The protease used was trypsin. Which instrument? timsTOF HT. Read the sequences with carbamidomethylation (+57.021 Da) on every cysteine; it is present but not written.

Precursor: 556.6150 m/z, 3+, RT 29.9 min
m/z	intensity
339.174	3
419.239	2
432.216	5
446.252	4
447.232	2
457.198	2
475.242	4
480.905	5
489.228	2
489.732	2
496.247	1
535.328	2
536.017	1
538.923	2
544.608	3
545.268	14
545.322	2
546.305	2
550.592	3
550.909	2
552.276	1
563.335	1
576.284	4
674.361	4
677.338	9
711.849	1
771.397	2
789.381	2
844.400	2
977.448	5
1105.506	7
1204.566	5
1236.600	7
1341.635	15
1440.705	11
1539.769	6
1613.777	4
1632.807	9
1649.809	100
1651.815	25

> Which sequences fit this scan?
QVVHVQDGQTTHYR, 0.99

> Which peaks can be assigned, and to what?
1341.635 → y11
1440.705 → y12
677.338 → y5
1105.506 → y9
1539.769 → y13
977.448 → y8
432.216 → b8^2+
480.905 → y12^3+
1204.566 → y10
446.252 → b4-H2O
475.242 → y3
576.284 → y4
674.361 → b6-NH3
339.174 → y5^2+
546.305 → b5-NH3
545.322 → b5-H2O
447.232 → b4-NH3
789.381 → b7-NH3
489.732 → y8^2+ M+1
489.228 → y8^2+
844.400 → y7-H2O
496.247 → b9^2+
711.849 → y12-H2O^2+
563.335 → b5